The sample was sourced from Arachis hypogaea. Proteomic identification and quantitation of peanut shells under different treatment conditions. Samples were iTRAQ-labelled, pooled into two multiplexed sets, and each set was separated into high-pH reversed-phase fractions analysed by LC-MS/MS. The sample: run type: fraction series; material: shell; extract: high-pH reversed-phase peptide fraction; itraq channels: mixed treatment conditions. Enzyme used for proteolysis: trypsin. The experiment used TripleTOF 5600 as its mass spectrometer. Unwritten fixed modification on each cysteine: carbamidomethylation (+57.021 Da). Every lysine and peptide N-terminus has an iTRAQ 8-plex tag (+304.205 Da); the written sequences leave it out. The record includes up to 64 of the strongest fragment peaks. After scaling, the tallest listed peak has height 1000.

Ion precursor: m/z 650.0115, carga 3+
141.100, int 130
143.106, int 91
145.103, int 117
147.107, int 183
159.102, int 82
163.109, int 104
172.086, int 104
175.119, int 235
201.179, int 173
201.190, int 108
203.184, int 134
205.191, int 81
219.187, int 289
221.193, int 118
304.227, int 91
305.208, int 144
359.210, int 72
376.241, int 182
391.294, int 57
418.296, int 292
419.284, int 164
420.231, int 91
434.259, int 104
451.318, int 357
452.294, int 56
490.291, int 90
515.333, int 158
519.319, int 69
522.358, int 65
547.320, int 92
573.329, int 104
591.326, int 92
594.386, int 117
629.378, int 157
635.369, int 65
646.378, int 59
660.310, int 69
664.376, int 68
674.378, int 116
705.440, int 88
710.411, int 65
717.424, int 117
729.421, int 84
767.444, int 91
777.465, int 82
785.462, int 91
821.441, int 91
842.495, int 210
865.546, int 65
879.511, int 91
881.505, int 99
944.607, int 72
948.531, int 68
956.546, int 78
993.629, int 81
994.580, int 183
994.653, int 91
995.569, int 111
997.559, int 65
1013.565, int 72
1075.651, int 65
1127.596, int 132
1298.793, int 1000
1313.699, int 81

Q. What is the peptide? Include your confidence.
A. ANTTEGGGGGGGVNINIR, secure, 99%

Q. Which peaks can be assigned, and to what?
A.
| m/z | ion |
|---|---|
| 175.119 | y1 |
| 842.495 | y8 |
| 515.333 | y4 |
| 629.378 | y5 |
| 1127.596 | y13 |
| 674.378 | b4-H2O |
| 573.329 | b3-H2O |
| 785.462 | y7 |
| 821.441 | b5 |
| 490.291 | b2 |
| 956.546 | y10 |
| 1013.565 | y11 |

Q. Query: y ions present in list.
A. y1, y4, y5, y7, y8, y10, y11 and y13.

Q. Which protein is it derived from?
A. Ubiquitin domain-containing protein (Ahy_Scaffold1g107194, A0A444WUT7), residues 12 to 29.